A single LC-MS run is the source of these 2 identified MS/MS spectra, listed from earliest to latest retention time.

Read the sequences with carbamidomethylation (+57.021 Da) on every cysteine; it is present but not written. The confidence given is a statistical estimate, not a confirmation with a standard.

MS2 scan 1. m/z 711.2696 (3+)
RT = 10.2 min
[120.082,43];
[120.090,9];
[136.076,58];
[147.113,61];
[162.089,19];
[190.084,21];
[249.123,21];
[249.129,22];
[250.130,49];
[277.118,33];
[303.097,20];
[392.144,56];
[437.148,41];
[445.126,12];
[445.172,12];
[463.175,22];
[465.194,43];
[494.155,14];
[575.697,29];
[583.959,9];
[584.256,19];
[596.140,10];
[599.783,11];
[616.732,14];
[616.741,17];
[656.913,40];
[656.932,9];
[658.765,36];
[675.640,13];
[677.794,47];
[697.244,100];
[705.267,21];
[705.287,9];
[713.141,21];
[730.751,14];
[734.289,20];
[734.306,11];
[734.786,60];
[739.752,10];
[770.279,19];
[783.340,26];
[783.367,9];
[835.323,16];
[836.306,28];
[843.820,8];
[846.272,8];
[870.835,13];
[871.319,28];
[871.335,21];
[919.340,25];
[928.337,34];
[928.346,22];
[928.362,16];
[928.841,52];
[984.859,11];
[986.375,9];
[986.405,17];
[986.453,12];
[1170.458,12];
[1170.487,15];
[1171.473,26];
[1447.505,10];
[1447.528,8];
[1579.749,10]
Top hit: (+26.02)-YSDASDCHGEDSQAFCEK - 0.85
Modified residues: an acetaldehyde adduct on the N-terminus; Protein's organism: Homo sapiens
Ion assignments:
| m/z | ion |
|---|---|
| 147.113 | y1 |
| 1170.487 | y10 |
| 734.289 | y12++ |
| 835.323 | y14++ |
| 870.835 | y15++ |
| 928.346 | y16++ |
| 190.084 | b1 |
| 277.118 | b2 |
| 392.144 | b3 |
| 463.175 | b4 |
| 739.752 | b13++ |
| 928.841 | b16++ |
| 919.340 | y16-H2O++ |
| 445.172 | b4-H2O |
| 730.751 | b13-H2O++ |
| 162.089 | a1 |
| 249.123 | a2 |
| 705.267 | prec-H2O+++ |
| 437.148 | FCE internal |
| 120.082 | immonium F |
| 136.076 | immonium Y |
| 871.335 | y15++ isotope |

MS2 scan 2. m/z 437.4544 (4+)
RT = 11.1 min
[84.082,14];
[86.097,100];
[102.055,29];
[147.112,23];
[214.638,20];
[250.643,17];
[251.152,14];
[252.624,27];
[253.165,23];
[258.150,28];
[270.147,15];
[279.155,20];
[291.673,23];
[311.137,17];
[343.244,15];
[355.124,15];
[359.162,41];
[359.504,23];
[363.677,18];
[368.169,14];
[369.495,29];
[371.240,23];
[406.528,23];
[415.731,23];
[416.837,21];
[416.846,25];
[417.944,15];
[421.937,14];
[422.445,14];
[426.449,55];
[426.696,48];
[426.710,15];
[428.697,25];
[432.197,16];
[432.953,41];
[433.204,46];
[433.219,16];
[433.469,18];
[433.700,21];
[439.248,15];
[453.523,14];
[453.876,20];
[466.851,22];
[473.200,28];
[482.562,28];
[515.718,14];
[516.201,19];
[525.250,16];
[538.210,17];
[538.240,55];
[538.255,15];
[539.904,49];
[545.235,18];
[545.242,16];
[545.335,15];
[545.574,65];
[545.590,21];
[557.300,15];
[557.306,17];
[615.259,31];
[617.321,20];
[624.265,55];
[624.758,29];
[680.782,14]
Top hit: LRTEGDGVYTLNNEK with a calcium ion in place of two protons (+37.947 Da); the site is not settled - 0.90
Protein's organism: Homo sapiens
Ion assignments:
| m/z | ion |
|---|---|
| 147.112 | y1 |
| 252.624 | y4++ |
| 617.321 | y5 |
| 624.265 | y11++ |
| 545.242 | y14+++ |
| 371.240 | b3 |
| 250.643 | b4++ |
| 557.306 | b5 |
| 279.155 | b5++ |
| 615.259 | y11-H2O++ |
| 253.165 | b2-NH3 |
| 270.147 | b5-H2O++ |
| 343.244 | a3 |
| 432.953 | prec-H2O++++ |
| 433.204 | prec-NH3++++ |
| 84.082 | immonium K-NH3 |
| 86.097 | immonium L/I |
| 102.055 | immonium E |

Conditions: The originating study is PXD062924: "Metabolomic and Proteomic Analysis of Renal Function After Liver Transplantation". Biological source: Homo sapiens. Serum digested with EasyPep kit; pooled serum depleted of HSA/immunoglobulin; reversed-phase AdvanceBio peptide mapping column, 0.1% formic acid/acetonitrile 51 min gradient; Agilent Q-TOF 6546, positive ESI, iterative MS/MS on pooled sample. Sample conditions: run type: pooled QC; method: iterative MS/MS, 8 µl injection, HSA/immunoglobulin depleted. Proteins were digested with trypsin. Fragmentation | CID.